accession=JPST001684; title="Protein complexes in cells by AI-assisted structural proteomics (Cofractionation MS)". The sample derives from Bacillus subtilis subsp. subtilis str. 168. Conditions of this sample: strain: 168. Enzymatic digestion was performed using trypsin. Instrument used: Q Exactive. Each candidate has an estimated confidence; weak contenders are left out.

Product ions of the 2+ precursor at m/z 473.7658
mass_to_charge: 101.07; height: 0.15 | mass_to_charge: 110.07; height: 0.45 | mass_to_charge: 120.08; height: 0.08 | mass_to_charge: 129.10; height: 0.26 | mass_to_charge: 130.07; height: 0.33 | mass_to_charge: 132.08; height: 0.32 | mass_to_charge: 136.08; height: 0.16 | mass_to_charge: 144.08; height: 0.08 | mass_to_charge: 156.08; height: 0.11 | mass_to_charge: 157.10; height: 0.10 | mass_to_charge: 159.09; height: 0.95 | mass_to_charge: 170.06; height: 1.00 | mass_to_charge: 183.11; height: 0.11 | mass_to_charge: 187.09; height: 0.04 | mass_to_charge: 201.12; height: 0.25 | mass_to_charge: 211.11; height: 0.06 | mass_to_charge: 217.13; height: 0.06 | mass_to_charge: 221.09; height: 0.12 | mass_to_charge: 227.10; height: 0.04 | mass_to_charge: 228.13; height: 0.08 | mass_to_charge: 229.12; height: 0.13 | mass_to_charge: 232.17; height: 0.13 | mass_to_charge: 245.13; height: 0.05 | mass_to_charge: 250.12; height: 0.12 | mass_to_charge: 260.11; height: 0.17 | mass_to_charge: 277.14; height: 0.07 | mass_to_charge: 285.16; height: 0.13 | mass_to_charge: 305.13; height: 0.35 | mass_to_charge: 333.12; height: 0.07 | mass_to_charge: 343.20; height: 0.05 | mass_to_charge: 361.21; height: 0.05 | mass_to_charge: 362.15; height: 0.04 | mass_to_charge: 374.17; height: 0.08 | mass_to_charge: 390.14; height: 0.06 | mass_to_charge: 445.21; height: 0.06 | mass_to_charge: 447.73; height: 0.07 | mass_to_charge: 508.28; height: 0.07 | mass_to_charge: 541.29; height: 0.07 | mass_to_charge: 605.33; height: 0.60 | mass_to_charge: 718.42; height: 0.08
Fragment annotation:
361.21 y3
508.28 y4
605.33 y5
718.42 y6
229.12 b2
129.10 y1-H2O
343.20 y3-H2O
211.11 b2-H2O
201.12 a2
120.08 imm. F
Rank 1: EVLPFE[Methyl]AK (confidence 0.60)
Measured neutral mass: 945.517 Da